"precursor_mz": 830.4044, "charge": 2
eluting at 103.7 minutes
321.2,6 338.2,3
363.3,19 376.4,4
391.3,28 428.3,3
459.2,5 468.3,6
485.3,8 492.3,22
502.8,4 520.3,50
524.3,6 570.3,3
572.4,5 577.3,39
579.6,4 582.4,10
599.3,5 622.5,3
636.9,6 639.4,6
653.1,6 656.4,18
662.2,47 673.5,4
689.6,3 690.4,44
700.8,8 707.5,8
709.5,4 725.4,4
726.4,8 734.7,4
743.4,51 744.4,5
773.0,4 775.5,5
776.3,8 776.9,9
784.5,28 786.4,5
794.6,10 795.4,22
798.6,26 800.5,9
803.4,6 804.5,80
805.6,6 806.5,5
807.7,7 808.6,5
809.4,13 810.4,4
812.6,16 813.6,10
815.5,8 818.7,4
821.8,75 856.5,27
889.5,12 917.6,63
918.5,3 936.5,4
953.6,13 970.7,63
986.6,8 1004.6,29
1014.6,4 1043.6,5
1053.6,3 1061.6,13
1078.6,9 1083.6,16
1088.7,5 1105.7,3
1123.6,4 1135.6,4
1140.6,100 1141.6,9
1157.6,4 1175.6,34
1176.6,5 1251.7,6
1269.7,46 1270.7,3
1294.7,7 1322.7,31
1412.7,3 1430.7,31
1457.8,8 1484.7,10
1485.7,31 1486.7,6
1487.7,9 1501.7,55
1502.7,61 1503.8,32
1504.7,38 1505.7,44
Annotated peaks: -
Proposed peptides: not identified

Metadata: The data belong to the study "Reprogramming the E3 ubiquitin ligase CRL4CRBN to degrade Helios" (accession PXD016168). Sample from Homo sapiens. The sample: run type: fraction series; strain: Jurkat; material: cells; health: T-cell acute lymphoblastic leukemia cell line; time: 4 hours; tmt channels: vehicle (DMSO) x3, ALV1 1 µM, ALV2 1 µM; fraction: 24. Peptides were produced with trypsin as the protease. The measurements used Orbitrap Fusion Lumos as the mass spectrometer and CID for fragmentation. Fragments were measured at unit resolution, so match them within 0.5 m/z.